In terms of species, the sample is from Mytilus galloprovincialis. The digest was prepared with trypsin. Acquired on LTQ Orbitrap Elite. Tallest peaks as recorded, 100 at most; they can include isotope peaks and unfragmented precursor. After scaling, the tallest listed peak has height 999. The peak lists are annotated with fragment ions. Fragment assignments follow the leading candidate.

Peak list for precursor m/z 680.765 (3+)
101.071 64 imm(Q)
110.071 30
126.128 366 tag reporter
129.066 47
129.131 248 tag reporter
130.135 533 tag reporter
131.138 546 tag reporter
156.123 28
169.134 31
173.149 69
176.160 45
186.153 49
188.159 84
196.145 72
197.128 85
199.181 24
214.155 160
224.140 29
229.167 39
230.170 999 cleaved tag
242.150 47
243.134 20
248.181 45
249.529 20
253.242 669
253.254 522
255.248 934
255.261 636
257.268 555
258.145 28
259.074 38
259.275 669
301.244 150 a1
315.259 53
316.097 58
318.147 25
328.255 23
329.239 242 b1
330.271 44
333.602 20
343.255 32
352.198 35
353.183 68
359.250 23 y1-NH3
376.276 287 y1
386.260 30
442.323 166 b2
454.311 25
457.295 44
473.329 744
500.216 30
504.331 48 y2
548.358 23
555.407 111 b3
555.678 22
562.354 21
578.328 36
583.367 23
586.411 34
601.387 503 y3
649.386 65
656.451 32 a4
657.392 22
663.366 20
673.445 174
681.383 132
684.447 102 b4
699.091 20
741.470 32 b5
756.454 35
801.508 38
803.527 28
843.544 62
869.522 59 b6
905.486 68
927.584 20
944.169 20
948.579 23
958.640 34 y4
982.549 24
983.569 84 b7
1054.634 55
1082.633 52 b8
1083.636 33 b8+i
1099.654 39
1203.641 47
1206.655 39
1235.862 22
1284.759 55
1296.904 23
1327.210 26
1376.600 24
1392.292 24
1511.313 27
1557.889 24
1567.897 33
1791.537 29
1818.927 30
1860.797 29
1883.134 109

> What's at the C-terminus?
K (lysine).

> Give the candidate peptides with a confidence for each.
(+229.16)-VILEGQNVK(+229.16)PQK(+229.16) [near certain]

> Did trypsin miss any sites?
None.

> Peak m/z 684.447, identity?
The ion observed at m/z 684.447 is b4. It represents the first 4 residues (VILE), charge 1+.

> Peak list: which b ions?
b1, b2, b3, b4, b5, b6, b7 and b8.